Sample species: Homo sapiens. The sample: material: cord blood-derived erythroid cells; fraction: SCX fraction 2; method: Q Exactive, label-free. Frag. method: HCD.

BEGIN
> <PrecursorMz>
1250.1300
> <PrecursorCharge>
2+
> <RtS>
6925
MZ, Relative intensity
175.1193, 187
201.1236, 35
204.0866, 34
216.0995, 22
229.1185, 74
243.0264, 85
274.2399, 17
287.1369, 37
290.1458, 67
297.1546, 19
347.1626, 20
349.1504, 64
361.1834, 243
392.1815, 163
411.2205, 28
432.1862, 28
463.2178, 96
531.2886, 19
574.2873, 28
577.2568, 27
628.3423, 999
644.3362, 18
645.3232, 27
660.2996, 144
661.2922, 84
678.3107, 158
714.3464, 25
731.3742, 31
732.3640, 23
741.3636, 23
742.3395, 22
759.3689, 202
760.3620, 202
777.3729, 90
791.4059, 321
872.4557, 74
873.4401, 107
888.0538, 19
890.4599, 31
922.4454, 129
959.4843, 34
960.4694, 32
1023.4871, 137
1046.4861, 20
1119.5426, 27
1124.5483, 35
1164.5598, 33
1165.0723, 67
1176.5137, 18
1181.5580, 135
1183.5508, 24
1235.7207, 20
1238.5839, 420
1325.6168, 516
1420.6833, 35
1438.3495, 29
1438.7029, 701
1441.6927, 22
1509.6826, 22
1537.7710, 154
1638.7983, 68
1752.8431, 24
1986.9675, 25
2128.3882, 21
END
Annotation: y1 +R 175.1193 | y2 +D 290.1458 | y3 +A 361.1834 | y5 +GI 531.2886 | y6 +P 628.3423 | y7 +Y 791.4059 | y8 +M 922.4454 | y9 +T 1023.4871 | y10 +T 1124.5483 | y11 +G 1181.5580 | y12 +G 1238.5839 | y13 +S 1325.6168 | y14 +L 1438.7029 | y15 +V 1537.7710 | y19 1986.9675 | y14-H2O 1420.6833 | internal TV 201.1236 | internal NT 216.0995 | internal DL 229.1185 | internal ANT 287.1369 | internal YAN 349.1504 | internal DLY 392.1815 | internal DLYA 463.2178
Top hit: RKDLYANTVLSGGTTMYPGIADR
Confidence in the match: very strong, 98%
Molecular formula: C108H175N31O35S; Theoretical neutral mass: 2498.2588 Da; Cleavages seen: 15 of 22; Observed mass: 2498.245 Da; Stretches of unproven order: R1-L4, Y5-T8, G19-I20